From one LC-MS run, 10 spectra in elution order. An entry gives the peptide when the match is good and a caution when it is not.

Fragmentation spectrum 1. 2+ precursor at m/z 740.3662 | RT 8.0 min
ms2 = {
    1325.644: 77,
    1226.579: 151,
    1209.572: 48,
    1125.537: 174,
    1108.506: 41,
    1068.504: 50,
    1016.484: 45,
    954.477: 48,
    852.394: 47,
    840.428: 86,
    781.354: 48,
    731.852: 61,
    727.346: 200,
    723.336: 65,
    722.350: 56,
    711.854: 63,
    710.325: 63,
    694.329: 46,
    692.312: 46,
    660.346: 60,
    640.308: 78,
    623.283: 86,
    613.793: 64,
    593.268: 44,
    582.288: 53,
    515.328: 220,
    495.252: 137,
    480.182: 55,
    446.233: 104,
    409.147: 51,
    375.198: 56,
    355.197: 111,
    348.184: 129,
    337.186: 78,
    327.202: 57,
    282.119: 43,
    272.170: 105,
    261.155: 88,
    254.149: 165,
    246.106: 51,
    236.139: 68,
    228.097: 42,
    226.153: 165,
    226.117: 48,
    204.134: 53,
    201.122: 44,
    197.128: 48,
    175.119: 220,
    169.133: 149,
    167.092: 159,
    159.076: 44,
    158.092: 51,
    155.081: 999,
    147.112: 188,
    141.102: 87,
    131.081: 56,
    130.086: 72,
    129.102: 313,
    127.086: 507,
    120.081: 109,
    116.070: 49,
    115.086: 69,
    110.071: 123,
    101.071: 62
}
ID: GPVTGNNISH[Carbamidomethyl]ANNK
How sure: 70%
Measured neutral mass: 1478.718 Da
Peak labels: 110.071 [imm(H)], 127.086 [a2], 129.102 [y1-H2O], 130.086 [y1-NH3], 131.081 [int(TG-CO)], 147.112 [y1], 155.081 [b2], 159.076 [int(TG)], 169.133 [int(PV-CO)], 197.128 [int(PV)], 201.122 [int(VT)], 226.153 [a3], 236.139 [b3-H2O], 254.149 [b3], 261.155 [y2], 282.119 [int(SH[Carbamidomethyl])], 327.202 [a4], 337.186 [b4-H2O], 355.197 [b4], 375.198 [y3], 446.233 [y4], 613.793 [y11++], 623.283 [b7-NH3], 640.308 [b7], 710.325 [y6-NH3], 711.854 [y13++], 727.346 [y6], 731.852 [precursor-NH3++], 840.428 [b9], 954.477 [y8], 1016.484 [b10-H2O], 1068.504 [y9], 1108.506 [y10-NH3], 1125.537 [y10], 1209.572 [y11-NH3], 1226.579 [y11], 1325.644 [y12]

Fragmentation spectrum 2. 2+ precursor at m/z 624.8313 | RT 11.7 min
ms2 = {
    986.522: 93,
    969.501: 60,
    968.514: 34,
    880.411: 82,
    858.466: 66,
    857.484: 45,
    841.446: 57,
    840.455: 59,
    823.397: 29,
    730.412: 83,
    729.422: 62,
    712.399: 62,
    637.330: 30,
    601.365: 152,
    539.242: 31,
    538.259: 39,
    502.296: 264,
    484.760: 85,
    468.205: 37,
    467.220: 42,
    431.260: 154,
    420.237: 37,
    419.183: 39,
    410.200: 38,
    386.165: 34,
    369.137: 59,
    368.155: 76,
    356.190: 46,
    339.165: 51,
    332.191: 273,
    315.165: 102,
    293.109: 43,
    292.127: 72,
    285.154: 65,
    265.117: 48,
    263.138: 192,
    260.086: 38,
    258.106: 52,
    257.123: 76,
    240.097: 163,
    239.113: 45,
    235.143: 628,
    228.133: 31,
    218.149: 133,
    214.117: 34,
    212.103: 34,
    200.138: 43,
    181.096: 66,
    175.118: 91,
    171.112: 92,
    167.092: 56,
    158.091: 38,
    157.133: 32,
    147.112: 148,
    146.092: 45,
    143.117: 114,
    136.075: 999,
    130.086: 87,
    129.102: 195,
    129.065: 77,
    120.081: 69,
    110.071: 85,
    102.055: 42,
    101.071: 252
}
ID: VYQQ[Deamidated]QVAVNAK
How sure: 50%
Also possible: VYQQQ[Deamidated]VAVNAK [35%]; VYQ[Deamidated]QQVAVNAK [10%]
Measured neutral mass: 1247.648 Da
Peak labels, assuming the first: 101.071 [imm(Q)], 129.102 [y1-H2O], 130.086 [y1-NH3], 136.075 [imm(Y)], 143.117 [int(VA-CO)], 147.112 [y1], 171.112 [int(VA)], 200.138 [y2-H2O], 214.117 [int(VN)], 218.149 [y2], 228.133 [int(QV)], 235.143 [a2], 258.106 [int(QQ[Deamidated])], 263.138 [b2], 285.154 [int(AVN)], 292.127 [int(YQ)], 315.165 [y3-NH3], 332.191 [y3], 356.190 [int(AVNA)], 386.165 [int(QQ[Deamidated]Q)], 431.260 [y4], 502.296 [y5], 601.365 [y6], 712.399 [y7-NH3], 729.422 [y7], 841.446 [y8-NH3], 858.466 [y8], 969.501 [y9-NH3], 986.522 [y9]

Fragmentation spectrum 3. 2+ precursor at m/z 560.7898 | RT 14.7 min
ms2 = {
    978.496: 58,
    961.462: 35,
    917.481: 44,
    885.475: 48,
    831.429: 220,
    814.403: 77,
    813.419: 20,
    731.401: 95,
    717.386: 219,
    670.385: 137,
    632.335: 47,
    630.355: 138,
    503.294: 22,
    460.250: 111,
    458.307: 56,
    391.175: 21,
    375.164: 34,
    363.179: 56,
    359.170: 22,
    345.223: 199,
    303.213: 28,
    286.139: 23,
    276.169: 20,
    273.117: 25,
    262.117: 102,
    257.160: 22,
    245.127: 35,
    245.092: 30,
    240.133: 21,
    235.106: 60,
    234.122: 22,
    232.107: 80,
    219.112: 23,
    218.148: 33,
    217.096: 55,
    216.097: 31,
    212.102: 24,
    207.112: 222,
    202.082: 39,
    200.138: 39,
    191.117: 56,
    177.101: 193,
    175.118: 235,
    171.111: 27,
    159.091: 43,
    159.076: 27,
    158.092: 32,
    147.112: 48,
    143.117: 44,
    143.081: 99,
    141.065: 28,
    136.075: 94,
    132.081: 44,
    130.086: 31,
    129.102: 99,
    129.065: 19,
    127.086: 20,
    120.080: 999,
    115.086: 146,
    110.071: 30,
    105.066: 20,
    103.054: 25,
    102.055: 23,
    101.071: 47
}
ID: AAFNSAVN[Deamidated]AVR
How sure: 99%
Modifications: deamidation on N8
Molecular formula: C48H77N15O16
Error: -2.0 ppm
Measured neutral mass: 1119.565 Da
Peak labels: 115.086 [a2], 120.080 [imm(F)], 141.065 [int(SA-H2O)], 143.081 [b2], 143.117 [int(AV-CO)], 158.092 [y1-NH3], 159.076 [int(SA)], 171.111 [int(AV)], 175.118 [y1], 191.117 [int(AF-CO)], 202.082 [int(NS)], 219.112 [int(AF)], 234.122 [int(FN-CO)], 257.160 [y2-NH3], 262.117 [int(FN)], 273.117 [int(NSA)], 286.139 [int(AVN[Deamidated])], 345.223 [y3], 460.250 [y4], 630.355 [y6], 717.386 [y7], 813.419 [y8-H2O], 814.403 [y8-NH3], 831.429 [y8], 961.462 [y9-NH3], 978.496 [y9]

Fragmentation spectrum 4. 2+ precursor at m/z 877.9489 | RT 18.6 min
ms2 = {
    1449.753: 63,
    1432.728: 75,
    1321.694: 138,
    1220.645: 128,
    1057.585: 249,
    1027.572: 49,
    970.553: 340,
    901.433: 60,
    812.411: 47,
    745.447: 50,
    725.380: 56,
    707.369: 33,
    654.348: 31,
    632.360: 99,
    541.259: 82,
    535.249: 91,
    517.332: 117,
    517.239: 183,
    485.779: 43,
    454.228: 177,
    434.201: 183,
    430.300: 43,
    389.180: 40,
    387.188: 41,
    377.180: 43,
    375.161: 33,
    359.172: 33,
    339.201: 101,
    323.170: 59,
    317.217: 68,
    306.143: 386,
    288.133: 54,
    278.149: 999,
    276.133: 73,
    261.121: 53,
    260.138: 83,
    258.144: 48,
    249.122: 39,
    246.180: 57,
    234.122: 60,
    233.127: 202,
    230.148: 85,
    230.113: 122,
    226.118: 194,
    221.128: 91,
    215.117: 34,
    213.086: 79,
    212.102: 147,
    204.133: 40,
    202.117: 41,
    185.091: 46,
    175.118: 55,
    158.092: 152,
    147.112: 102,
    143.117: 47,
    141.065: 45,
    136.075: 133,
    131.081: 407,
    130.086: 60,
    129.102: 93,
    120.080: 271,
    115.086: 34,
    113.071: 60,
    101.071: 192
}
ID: [Carbamidomethyl]-TFQTYSPQIDSLAVK
How sure: 65%
Measured neutral mass: 1753.883 Da
Peak labels: 101.071 [imm(Q)], 120.080 [imm(F)], 129.102 [y1-H2O], 130.086 [y1-NH3], 131.081 [a1], 136.075 [imm(Y)], 147.112 [y1], 185.091 [int(SP)], 202.117 [int(QT-CO)], 212.102 [int(QT-H2O)], 226.118 [int(PQ)], 230.113 [int(QT)], 246.180 [y2], 276.133 [int(FQ)], 278.149 [a2], 288.133 [b2-H2O], 306.143 [b2], 317.217 [y3], 339.201 [int(PQI)], 359.172 [int(FQT-H2O)], 377.180 [int(FQT)], 387.188 [int(DSLA)], 430.300 [y4], 434.201 [b3], 454.228 [int(PQID)], 485.779 [y9++], 517.239 [b4-H2O], 517.332 [y5], 535.249 [b4], 541.259 [int(PQIDS)], 632.360 [y6], 725.380 [y13++], 745.447 [y7], 970.553 [y9], 1057.585 [y10], 1220.645 [y11], 1321.694 [y12], 1432.728 [y13-NH3], 1449.753 [y13]

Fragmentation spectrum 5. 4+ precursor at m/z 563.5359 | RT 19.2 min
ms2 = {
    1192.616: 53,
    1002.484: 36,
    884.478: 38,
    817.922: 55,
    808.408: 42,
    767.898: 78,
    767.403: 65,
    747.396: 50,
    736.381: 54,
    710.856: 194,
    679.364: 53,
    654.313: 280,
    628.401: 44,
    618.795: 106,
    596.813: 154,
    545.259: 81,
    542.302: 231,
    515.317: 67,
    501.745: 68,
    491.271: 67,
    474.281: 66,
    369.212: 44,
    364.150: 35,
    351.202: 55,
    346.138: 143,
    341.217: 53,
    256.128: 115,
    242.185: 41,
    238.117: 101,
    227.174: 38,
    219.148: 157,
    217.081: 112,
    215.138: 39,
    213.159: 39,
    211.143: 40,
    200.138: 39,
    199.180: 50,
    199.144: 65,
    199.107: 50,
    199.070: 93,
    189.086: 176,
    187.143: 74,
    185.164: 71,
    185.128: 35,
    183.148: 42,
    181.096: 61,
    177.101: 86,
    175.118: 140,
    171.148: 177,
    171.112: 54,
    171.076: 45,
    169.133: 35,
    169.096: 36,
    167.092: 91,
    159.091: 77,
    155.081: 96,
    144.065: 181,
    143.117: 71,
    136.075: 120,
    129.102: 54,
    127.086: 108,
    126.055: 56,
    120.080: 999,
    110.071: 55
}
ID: DTFVGPTLIAFSH[Carbamidomethyl]EHPGAAAR
How sure: 65%
Also possible: DTFVGPTLIAFSHEH[Carbamidomethyl]PGAAAR [10%]
Measured neutral mass: 2250.114 Da
Peak labels, assuming the first: 110.071 [imm(H)], 120.080 [imm(F)], 127.086 [int(GP-CO)], 155.081 [int(GP)], 171.112 [int(PT-CO)], 175.118 [y1], 181.096 [int(PT-H2O)], 185.128 [int(IA)], 187.143 [int(TL-CO)], 189.086 [a2], 199.070 [b2-H2O], 199.107 [int(PT)], 199.180 [int(LI-CO)], 215.138 [int(TL)], 217.081 [b2], 227.174 [int(LI)], 238.117 [int(GPT-H2O)], 256.128 [int(GPT)], 346.138 [b3-H2O], 364.150 [b3], 369.212 [int(GPTL)], 501.745 [y9++], 542.302 [y6], 545.259 [y10++], 618.795 [y11++], 654.313 [y12++], 679.364 [y7], 710.856 [y13++], 767.403 [y14++], 767.898 [y14++ isotope], 808.408 [y8], 817.922 [y15++], 1002.484 [y9]

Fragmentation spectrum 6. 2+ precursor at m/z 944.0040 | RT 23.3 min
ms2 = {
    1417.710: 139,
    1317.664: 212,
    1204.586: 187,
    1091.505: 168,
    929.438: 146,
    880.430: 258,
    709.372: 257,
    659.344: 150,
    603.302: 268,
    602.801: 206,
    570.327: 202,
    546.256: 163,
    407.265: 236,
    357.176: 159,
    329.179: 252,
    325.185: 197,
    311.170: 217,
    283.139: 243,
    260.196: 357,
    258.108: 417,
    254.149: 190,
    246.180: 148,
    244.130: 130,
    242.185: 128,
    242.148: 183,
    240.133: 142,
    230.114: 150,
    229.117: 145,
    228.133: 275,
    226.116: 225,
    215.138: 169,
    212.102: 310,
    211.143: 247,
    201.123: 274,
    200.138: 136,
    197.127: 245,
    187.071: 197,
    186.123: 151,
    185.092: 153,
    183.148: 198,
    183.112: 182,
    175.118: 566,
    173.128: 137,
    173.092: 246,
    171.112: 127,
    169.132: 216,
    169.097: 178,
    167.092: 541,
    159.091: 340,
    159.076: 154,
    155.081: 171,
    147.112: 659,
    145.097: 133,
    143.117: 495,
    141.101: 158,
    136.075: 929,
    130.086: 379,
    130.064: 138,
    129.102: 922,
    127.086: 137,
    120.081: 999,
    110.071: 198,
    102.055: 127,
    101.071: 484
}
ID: ADAVLH[Carbamidomethyl]DTPNILYFIK
How sure: 65%
Measured neutral mass: 1885.993 Da
Peak labels: 110.071 [imm(H)], 120.081 [imm(F)], 129.102 [y1-H2O], 130.086 [y1-NH3], 136.075 [imm(Y)], 147.112 [y1], 159.076 [a2], 187.071 [b2], 230.114 [a3], 242.185 [y2-H2O], 258.108 [b3], 260.196 [y2], 325.185 [int(PNI)], 329.179 [a4], 357.176 [b4], 407.265 [y3], 546.256 [b10++], 570.327 [y4], 602.801 [b11++], 603.302 [b11++ isotope], 659.344 [b12++], 709.372 [y11++], 1091.505 [b10], 1204.586 [b11], 1317.664 [b12]

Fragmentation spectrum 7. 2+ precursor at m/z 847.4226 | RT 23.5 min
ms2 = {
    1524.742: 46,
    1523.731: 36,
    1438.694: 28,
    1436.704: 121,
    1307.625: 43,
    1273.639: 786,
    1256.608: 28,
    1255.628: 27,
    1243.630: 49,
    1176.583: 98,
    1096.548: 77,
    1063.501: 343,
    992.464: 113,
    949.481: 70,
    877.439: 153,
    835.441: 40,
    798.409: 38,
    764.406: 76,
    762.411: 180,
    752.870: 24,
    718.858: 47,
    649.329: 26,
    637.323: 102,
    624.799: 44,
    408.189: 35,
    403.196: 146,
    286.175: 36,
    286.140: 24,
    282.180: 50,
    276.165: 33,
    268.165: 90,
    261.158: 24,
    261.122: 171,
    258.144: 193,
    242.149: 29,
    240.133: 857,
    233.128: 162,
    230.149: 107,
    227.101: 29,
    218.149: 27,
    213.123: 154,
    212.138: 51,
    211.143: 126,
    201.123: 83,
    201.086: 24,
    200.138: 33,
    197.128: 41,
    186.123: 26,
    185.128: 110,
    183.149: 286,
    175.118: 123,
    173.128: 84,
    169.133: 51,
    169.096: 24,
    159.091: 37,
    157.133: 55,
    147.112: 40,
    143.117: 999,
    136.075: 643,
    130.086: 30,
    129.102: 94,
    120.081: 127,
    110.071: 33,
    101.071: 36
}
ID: TSPYFFNAGLFNTGR at M+2
How sure: 70%
Measured neutral mass: 1692.831 Da (M+2 peak)
Peak labels: 120.081 [imm(F)], 136.075 [imm(Y)], 175.118 [y1], 258.144 [a3], 286.140 [b3], 764.406 [y7], 835.441 [y8], 949.481 [y9], 1096.548 [y10], 1243.630 [y11]

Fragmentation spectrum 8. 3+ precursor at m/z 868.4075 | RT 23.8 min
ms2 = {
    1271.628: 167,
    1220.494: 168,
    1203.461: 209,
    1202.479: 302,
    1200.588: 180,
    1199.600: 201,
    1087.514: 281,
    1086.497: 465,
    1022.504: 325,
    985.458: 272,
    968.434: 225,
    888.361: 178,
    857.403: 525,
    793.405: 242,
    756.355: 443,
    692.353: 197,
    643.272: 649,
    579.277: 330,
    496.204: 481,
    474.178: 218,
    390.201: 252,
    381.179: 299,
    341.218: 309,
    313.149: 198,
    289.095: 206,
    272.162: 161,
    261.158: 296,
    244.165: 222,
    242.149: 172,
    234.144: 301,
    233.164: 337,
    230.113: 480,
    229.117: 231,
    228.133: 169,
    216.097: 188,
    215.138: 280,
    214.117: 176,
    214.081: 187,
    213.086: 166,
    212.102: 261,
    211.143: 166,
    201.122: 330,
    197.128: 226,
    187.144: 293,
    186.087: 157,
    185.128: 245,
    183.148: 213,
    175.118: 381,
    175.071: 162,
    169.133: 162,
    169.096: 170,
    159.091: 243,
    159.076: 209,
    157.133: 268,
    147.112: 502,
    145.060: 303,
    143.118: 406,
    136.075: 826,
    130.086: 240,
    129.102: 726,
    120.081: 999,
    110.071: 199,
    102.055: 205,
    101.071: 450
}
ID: DSN[Deamidated]GVNSNVTSGSLALTQTIFDM[Oxidation]SK
How sure: 45%
Also possible: DSN[Deamidated]GVNSNVTSGSLALTQTLFDM[Oxidation]SK [45%]
Measured neutral mass: 2602.201 Da
Peak labels, assuming the first: 101.071 [imm(Q)], 120.081 [imm(F)], 129.102 [y1-H2O], 130.086 [y1-NH3], 147.112 [y1], 175.071 [a2], 234.144 [y2], 381.179 [y3], 474.178 [b5], 496.204 [y4], 579.277 [y5-CH4SO], 643.272 [y5], 692.353 [y12++], 756.355 [y6], 793.405 [y7-CH4SO], 857.403 [y7], 888.361 [b9], 968.434 [y8-NH3], 985.458 [y8], 1022.504 [y9-CH4SO], 1086.497 [y9], 1199.600 [y10], 1202.479 [b13-H2O], 1203.461 [b13-NH3], 1220.494 [b13]

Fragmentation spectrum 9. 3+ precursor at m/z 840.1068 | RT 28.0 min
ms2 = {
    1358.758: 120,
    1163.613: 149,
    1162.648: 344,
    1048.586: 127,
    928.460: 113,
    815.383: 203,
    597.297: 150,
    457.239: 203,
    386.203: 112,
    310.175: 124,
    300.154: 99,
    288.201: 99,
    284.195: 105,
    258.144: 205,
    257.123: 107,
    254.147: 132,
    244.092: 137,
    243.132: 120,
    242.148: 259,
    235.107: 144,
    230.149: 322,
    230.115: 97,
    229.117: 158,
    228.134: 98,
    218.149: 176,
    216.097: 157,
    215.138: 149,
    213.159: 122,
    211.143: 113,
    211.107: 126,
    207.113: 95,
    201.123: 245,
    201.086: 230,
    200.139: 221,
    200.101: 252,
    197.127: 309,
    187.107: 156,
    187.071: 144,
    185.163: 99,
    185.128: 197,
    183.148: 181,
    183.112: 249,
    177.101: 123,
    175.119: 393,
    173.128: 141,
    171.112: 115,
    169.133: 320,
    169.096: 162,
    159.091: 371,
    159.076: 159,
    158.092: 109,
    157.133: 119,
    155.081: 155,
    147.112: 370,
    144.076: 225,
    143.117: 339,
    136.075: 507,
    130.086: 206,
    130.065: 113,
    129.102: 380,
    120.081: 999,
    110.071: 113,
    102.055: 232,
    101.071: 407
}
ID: [Carbamidomethyl]-SLQASAEALAEEVNGEVVLQLYK
How sure: 30%
Measured neutral mass: 2517.299 Da
Peak labels: 101.071 [imm(Q)], 102.055 [imm(E)], 129.102 [y1-H2O], 130.086 [y1-NH3], 136.075 [imm(Y)], 147.112 [y1], 230.115 [int(ASA)], 230.149 [a2], 258.144 [b2], 310.175 [y2], 386.203 [b3], 457.239 [b4], 597.297 [b6-H2O], 815.383 [b8], 928.460 [b9], 1048.586 [y9], 1162.648 [y10]

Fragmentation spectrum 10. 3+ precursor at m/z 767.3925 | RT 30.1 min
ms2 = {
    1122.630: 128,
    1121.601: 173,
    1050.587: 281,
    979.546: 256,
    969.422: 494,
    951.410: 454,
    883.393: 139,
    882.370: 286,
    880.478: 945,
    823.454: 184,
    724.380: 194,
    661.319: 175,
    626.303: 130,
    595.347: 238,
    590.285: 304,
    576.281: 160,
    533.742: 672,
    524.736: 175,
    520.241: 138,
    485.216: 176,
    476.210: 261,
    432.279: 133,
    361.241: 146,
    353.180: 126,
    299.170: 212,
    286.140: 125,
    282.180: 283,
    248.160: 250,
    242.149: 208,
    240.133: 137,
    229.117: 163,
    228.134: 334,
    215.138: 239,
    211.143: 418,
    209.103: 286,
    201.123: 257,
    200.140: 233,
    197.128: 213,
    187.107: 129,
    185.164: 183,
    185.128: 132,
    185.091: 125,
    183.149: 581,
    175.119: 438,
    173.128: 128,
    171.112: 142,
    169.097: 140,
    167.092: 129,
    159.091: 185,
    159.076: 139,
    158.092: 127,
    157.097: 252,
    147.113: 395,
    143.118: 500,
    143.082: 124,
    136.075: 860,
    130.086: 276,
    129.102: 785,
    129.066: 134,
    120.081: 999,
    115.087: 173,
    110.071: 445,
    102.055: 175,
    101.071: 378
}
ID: [Carbamidomethyl]-LSDHDTGVSPLAAVGVEYALTK
How sure: 40%
Also possible: LSDH[Carbamidomethyl]DTGVSPLAAVGVEYALTK [25%]
Measured neutral mass: 2299.156 Da
Peak labels, assuming the first: 102.055 [imm(E)], 110.071 [imm(H)], 115.087 [int(AA-CO)], 129.102 [y1-H2O], 130.086 [y1-NH3], 136.075 [imm(Y)], 143.082 [int(AA)], 143.118 [a1], 147.113 [y1], 157.097 [int(GV)], 159.076 [int(TG)], 169.097 [int(VS-H2O)], 171.112 [b1], 183.149 [int(PL-CO)], 185.091 [int(SP)], 185.128 [int(LA)], 187.107 [int(VS)], 197.128 [int(LT-H2O)], 201.123 [int(VE-CO)], 211.143 [int(PL)], 215.138 [int(LT)], 228.134 [int(AVG)], 229.117 [int(VE)], 240.133 [b2-H2O], 242.149 [int(AAV)], 248.160 [y2], 282.180 [int(PLA)], 286.140 [int(GVE)], 299.170 [int(AAVG)], 361.241 [y3], 432.279 [y4], 476.210 [b9-H2O++], 485.216 [b9++], 524.736 [b10-H2O++], 533.742 [b10++], 590.285 [b11++], 595.347 [y5], 661.319 [b13++], 724.380 [y6], 823.454 [y7], 880.478 [y8], 951.410 [b9-H2O], 969.422 [b9], 979.546 [y9], 1050.587 [y10], 1121.601 [y11]

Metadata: The protease here was trypsin. Spectra were recorded on Q Exactive HF using HCD fragmentation.